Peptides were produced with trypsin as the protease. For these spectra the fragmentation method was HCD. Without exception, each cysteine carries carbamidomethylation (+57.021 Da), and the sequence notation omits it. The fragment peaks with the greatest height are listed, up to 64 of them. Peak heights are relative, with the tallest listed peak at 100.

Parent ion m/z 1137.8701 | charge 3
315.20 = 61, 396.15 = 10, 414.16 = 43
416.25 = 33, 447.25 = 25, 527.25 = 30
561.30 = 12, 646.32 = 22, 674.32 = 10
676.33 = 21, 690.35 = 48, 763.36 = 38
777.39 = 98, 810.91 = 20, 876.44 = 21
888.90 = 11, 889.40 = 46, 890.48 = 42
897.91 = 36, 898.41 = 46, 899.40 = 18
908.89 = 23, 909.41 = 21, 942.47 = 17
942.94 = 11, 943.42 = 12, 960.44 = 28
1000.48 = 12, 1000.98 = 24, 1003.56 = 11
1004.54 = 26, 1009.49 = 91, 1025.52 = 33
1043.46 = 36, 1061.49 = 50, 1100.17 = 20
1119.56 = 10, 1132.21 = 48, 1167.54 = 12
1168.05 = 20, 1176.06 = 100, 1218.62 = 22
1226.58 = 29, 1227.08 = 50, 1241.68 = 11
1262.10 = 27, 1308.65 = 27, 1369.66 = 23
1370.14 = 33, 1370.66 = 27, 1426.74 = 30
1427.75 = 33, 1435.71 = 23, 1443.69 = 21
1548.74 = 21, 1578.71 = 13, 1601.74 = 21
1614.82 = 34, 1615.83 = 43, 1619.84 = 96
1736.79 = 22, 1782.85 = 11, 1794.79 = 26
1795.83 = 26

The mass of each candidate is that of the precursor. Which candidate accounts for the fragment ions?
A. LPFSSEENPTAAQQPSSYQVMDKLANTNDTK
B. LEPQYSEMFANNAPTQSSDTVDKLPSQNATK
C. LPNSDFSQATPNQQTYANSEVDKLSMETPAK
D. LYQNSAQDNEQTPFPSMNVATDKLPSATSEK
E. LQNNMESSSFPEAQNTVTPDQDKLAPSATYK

C (LPNSDFSQATPNQQTYANSEVDKLSMETPAK).

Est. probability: 99%
Assignments: 315.20 y3, 414.16 internal-PNSD, 416.25 y4, 527.25 b5, 646.32 a6, 674.32 b6, 676.33 y6, 763.36 y7, 876.44 y8, 889.40 b8, 942.47 y17 2+, 943.42 b9-NH3, 960.44 b9, 1004.54 y9, 1043.46 b10-H2O, 1061.49 b10, 1100.17 y30 3+, 1119.56 y10, 1132.21 parent-NH3 3+, 1167.54 y21-NH3 2+, 1176.06 y21 2+, 1218.62 y11, 1226.58 y22 2+, 1227.08 y22 2+ isotope, 1262.10 y23 2+, 1369.66 y25 2+, 1548.74 y14, 1782.85 y16